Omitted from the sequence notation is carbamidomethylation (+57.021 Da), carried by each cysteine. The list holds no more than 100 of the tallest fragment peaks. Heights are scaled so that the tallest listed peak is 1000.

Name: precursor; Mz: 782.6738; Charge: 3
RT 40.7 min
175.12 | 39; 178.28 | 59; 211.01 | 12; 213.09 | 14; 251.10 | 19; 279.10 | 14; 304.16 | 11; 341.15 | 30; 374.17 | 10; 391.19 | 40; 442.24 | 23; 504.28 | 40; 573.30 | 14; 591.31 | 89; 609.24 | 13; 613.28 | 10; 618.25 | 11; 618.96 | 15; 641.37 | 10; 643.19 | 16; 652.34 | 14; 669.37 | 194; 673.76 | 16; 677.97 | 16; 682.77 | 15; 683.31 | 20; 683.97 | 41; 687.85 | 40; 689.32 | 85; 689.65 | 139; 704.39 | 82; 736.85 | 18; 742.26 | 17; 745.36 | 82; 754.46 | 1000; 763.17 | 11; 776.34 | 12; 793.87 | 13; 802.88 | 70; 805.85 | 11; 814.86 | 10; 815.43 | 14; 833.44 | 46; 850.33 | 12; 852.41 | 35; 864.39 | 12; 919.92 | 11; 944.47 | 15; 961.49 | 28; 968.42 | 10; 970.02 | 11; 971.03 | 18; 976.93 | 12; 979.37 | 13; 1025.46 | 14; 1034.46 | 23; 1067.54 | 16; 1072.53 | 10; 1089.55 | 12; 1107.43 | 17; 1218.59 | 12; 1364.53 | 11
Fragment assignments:
y1: 175.12
y2: 304.16
y3: 391.19
y4: 504.28
y5: 591.31
y6: 704.39
y7: 833.44
y8: 961.49
y9: 1089.55
y10: 1218.59
y11(2+): 687.85
y12(2+): 745.36
y13(2+): 802.88
y14(2+): 852.41
y17(2+): 1034.46
b2: 279.10
b5: 643.19
b6: 742.26
y3-17: 374.17
y5-18: 573.30
y7-18: 815.43
y8-17: 944.47
y9-17: 1072.53
y12-17(2+): 736.85
y13-18(2+): 793.87
y16-18(2+): 976.93
y17-18(2+): 1025.46
a2: 251.10
Peptide: YDPDQVDDREQQELSLSER and an aluminium ion in place of three protons (+23.958 Da), position not fixed by the fragments - high
Protein's organism: Saccharomyces cerevisiae
Observed mass: 2345.000 Da

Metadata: The sample comes from Saccharomyces cerevisiae. Experimental condition: run type: fraction series; material: purified MCM2-7 double hexamer-Sld3/Sld7 protein complex; treatment: BS3 crosslinking; dose: 5 mM BS3; extract: tryptic peptides, size exclusion enriched crosslinked peptides; fraction: SEC fraction 9. Proteolytic enzyme: trypsin. The instrument was Orbitrap Fusion Lumos.